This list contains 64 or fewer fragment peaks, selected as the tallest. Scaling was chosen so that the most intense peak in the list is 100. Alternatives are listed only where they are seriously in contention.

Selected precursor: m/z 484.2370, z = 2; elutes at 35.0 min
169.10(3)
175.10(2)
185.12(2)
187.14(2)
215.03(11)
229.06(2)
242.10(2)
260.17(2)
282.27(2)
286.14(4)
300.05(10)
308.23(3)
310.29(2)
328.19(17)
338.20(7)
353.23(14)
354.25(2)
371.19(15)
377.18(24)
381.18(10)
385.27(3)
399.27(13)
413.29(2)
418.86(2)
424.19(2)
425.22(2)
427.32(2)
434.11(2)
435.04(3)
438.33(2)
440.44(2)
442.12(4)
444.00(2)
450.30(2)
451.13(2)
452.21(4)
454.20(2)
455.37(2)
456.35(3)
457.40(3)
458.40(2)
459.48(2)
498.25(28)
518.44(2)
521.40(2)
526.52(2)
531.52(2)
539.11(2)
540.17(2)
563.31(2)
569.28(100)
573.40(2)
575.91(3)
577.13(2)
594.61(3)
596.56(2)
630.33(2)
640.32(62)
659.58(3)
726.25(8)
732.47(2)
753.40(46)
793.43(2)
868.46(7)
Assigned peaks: a2 at 187.14; b2 at 215.03; b3 at 328.19; y2 at 338.20; a4 at 371.19; y6++ at 377.18; b4-H2O at 381.18; b4 at 399.27; b5-H2O at 452.21; y3 at 498.25; y4 at 569.28; b6 at 630.33; y5 at 640.32; y6 at 753.40; b7 at 793.43; y7 at 868.46
Sequence: VDLAAC[Carbamidomethyl]YR
ID confidence: firm
Lower-ranked matches: nothing close
Modifications: carbamidomethylation on C6; Precursor error: +0.2 ppm; Share of listed intensity explained: 73%; Bond coverage: 7 of 7; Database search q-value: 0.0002; Order not fixed by the main ion series: none

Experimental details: Digest: trypsin. MS2 resolution: low (0.5 m/z tolerance).